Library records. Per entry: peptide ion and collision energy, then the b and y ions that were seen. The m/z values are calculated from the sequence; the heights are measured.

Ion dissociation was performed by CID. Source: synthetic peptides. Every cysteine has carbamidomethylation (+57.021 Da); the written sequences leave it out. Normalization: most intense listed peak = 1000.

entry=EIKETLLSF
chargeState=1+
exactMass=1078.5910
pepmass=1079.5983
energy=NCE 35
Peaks
(366.202, 1) = y3 | (371.229, 70) = b3 | (500.271, 125) = b4 | (580.334, 23) = y5 | (601.319, 77) = b5 | (709.377, 43) = y6 | (714.403, 340) = b6 | (827.487, 715) = b7
(837.472, 327) = y7 | (914.519, 1000) = b8 | (950.556, 160) = y8

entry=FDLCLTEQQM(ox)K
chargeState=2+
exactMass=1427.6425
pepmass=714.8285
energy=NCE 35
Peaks
(263.103, 60) = b2 | (294.148, 85) = y2 | (340.158, 16) = y5++ | (376.187, 94) = b3 | (422.207, 121) = y3 | (527.239, 117) = y8++ | (536.217, 182) = b4 | (550.265, 291) = y4
(583.781, 615) = y9++ | (641.294, 58) = y10++ | (649.301, 331) = b5 | (679.308, 456) = y5 | (750.349, 129) = b6 | (780.356, 1000) = y6 | (879.392, 162) = b7 | (893.440, 535) = y7
(1007.450, 175) = b8 | (1053.470, 378) = y8 | (1135.509, 97) = b9 | (1166.554, 51) = y9 | (1281.581, 7) = y10 | (1282.544, 134) = b10

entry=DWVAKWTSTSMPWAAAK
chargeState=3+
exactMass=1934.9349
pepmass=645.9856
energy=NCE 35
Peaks
(218.150, 34) = y2 | (289.187, 49) = y3 | (302.114, 230) = b2 | (322.182, 186) = y6++ | (360.224, 100) = y4 | (387.702, 61) = y7++ | (401.182, 123) = b3 | (431.218, 37) = y8++
(444.224, 58) = b7++ | (472.219, 87) = b4 | (481.742, 44) = y9++ | (487.740, 40) = b8++ | (525.258, 58) = y10++ | (538.264, 69) = b9++ | (546.303, 78) = y5 | (581.780, 145) = b10++
(600.314, 122) = b5 | (668.821, 52) = y12++ | (695.827, 27) = b12++ | (732.869, 111) = y13++ | (768.387, 494) = y14++ | (774.397, 328) = y7 | (786.393, 76) = b6 | (788.866, 41) = b13++
(817.922, 1000) = y15++ | (824.385, 73) = b14++ | (859.903, 188) = b15++ | (861.429, 300) = y8 | (887.441, 148) = b7 | (895.422, 166) = b16++ | (962.476, 61) = y9 | (974.473, 70) = b8
(1049.508, 39) = y10 | (1075.521, 30) = b9 | (1150.556, 8) = y11 | (1162.553, 81) = b10 | (1293.593, 52) = b11 | (1336.635, 2) = y12 | (1464.730, 1) = y13

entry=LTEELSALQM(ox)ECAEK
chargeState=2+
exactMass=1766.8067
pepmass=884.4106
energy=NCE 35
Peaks
(276.155, 35) = y2 | (344.182, 28) = b3 | (347.193, 88) = y3 | (456.184, 9) = y7++ | (473.224, 135) = b4 | (507.223, 210) = y4 | (512.726, 27) = y8++ | (548.244, 5) = y9++
(586.308, 196) = b5 | (636.266, 213) = y5 | (648.302, 47) = y11++ | (673.340, 112) = b6 | (712.823, 49) = y12++ | (744.377, 246) = b7 | (777.345, 117) = y13++ | (783.301, 544) = y6
(857.461, 460) = b8 | (911.360, 819) = y7 | (985.520, 223) = b9 | (1024.444, 977) = y8 | (1095.481, 644) = y9 | (1132.555, 125) = b10 | (1182.513, 1000) = y10 | (1261.598, 193) = b11
(1295.597, 247) = y11 | (1421.629, 129) = b12 | (1424.640, 66) = y12 | (1492.666, 129) = b13 | (1553.682, 18) = y13 | (1621.708, 223) = b14

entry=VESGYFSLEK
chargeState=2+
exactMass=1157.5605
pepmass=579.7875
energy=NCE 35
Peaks
(229.118, 233) = b2 | (276.155, 18) = y2 | (312.174, 1) = y5++ | (316.150, 43) = b3 | (373.172, 22) = b4 | (389.239, 20) = y3 | (393.705, 7) = y6++ | (422.216, 4) = y7++
(465.732, 20) = y8++ | (476.271, 75) = y4 | (530.253, 41) = y9++ | (536.235, 75) = b5 | (623.340, 192) = y5 | (683.304, 38) = b6 | (770.336, 10) = b7 | (786.403, 105) = y6
(843.425, 141) = y7 | (883.420, 12) = b8 | (930.457, 1000) = y8 | (1012.462, 28) = b9 | (1059.499, 65) = y9

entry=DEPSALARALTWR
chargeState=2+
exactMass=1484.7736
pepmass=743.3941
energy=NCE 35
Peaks
(245.077, 2) = b2 | (342.130, 2) = b3 | (361.198, 9) = y2 | (401.738, 2) = y6++ | (420.714, 1) = b8++ | (429.162, 1) = b4 | (437.256, 3) = y7++ | (456.233, 1) = b9++
(462.246, 13) = y3 | (493.798, 5) = y8++ | (500.199, 4) = b5 | (512.775, 1) = b10++ | (529.317, 9) = y9++ | (572.833, 6) = y10++ | (575.330, 11) = y4 | (613.283, 29) = b6
(621.359, 712) = y11++ | (646.367, 35) = y5 | (656.338, 4) = b12++ | (684.320, 3) = b7 | (685.881, 1000) = y12++ | (802.468, 2) = y6 | (840.421, 11) = b8 | (873.505, 4) = y7
(911.458, 4) = b9 | (986.589, 2) = y8 | (1024.542, 13) = b10 | (1057.626, 1) = y9 | (1125.590, 11) = b11 | (1144.659, 2) = y10 | (1241.711, 1) = y11 | (1311.669, 21) = b12

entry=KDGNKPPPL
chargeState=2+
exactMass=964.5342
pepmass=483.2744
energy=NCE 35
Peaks
(208.100, 5) = b4++ | (229.155, 327) = y2 | (244.129, 58) = b2 | (276.181, 1) = y5++ | (301.151, 13) = b3 | (320.674, 11) = b6++ | (326.207, 331) = y3 | (333.203, 2) = y6++
(369.201, 125) = b7++ | (415.194, 47) = b4 | (417.727, 207) = b8++ | (423.260, 1000) = y4 | (543.289, 529) = b5 | (551.355, 79) = y5 | (640.341, 108) = b6 | (665.398, 31) = y6
(722.420, 396) = y7 | (737.394, 181) = b7 | (834.447, 4) = b8 | (837.446, 784) = y8

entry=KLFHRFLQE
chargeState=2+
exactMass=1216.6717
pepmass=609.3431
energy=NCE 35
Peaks
(242.186, 80) = b2 | (276.119, 57) = y2 | (341.711, 30) = b5++ | (389.203, 84) = y3 | (389.255, 84) = b3 | (415.219, 198) = y6++ | (415.245, 198) = b6++ | (471.787, 258) = b7++
(488.754, 247) = y7++ | (526.314, 204) = b4 | (535.817, 1000) = b8++ | (536.271, 424) = y4 | (545.296, 579) = y8++ | (682.415, 153) = b5 | (692.373, 277) = y5 | (829.432, 665) = y6
(829.483, 665) = b6 | (942.567, 366) = b7 | (976.500, 732) = y7 | (1070.626, 55) = b8 | (1089.584, 314) = y8

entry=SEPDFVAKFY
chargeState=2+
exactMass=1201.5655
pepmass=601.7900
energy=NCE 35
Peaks
(182.081, 17) = y1 | (217.082, 44) = b2 | (314.135, 2) = b3 | (314.179, 2) = y5++ | (329.150, 66) = y2 | (387.713, 1) = y6++ | (429.162, 3) = b4 | (437.719, 2) = b8++
(457.245, 33) = y3 | (493.753, 1000) = y8++ | (511.253, 28) = b9++ | (528.282, 48) = y4 | (558.274, 9) = y9++ | (576.230, 20) = b5 | (627.350, 29) = y5 | (675.298, 29) = b6
(746.336, 31) = b7 | (774.419, 22) = y6 | (874.430, 60) = b8 | (889.445, 7) = y7 | (986.498, 162) = y8 | (1021.499, 69) = b9

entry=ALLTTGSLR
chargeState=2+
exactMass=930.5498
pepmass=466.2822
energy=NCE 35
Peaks
(175.119, 19) = y1 | (185.128, 388) = b2 | (267.156, 2) = y5++ | (288.203, 27) = y2 | (298.213, 300) = b3 | (317.680, 4) = y6++ | (374.222, 351) = y7++ | (375.235, 87) = y3
(399.260, 252) = b4 | (430.764, 23) = y8++ | (432.257, 498) = y4 | (500.308, 173) = b5 | (533.304, 483) = y5 | (557.329, 38) = b6 | (634.352, 944) = y6 | (644.361, 19) = b7
(747.436, 1000) = y7 | (757.445, 20) = b8 | (860.520, 2) = y8

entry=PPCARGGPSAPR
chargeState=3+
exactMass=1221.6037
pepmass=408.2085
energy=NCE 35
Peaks
(136.589, 1) = y2++ | (172.108, 1) = y3++ | (175.119, 6) = y1 | (195.113, 9) = b2 | (264.150, 23) = y5++ | (272.172, 9) = y2 | (291.644, 10) = b5++ | (292.661, 2) = y6++
(320.155, 3) = b6++ | (321.172, 1) = y7++ | (348.666, 9) = b7++ | (355.143, 6) = b3 | (397.192, 11) = b8++ | (399.222, 12) = y8++ | (426.181, 2) = b4 | (430.241, 17) = y4
(434.741, 28) = y9++ | (440.708, 7) = b9++ | (476.227, 32) = b10++ | (514.756, 183) = y10++ | (524.753, 4) = b11++ | (527.294, 15) = y5 | (563.283, 1000) = y11++ | (582.282, 2) = b5
(584.315, 4) = y6 | (641.337, 12) = y7 | (696.325, 3) = b7 | (951.447, 1) = b10